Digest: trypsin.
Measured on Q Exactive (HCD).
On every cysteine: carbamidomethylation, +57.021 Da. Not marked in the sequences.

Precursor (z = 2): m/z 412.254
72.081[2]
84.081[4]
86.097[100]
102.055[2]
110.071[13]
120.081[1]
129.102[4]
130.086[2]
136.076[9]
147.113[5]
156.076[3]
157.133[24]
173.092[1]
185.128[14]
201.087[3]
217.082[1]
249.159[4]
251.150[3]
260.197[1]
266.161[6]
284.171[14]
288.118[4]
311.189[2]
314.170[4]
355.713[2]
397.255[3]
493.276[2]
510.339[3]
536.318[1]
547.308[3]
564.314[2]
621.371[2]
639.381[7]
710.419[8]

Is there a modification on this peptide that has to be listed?
None to report.

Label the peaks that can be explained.
147.113 (y1 +K), 284.171 (y2 +H), 397.255 (y3 +L), 510.339 (y4 +L), 639.381 (y5 +E), 710.419 (y6 +A), 355.713 (y6^2+), 185.128 (b2 +LA), 314.170 (b3 +E), 129.102 (y1-18), 130.086 (y1-17), 266.161 (y2-18), 621.371 (y5-18), 311.189 (y5-18^2+), 157.133 (a2), 173.092 (internal-AE-28), 201.087 (internal-AE), 251.150 (internal-LH), 493.276 (internal-ELLH), 84.081 (Imm-K-17), 86.097 (Imm-L/I), 102.055 (Imm-E), 110.071 (Imm-H)

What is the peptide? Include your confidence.
LAELLHK (very high, 99%)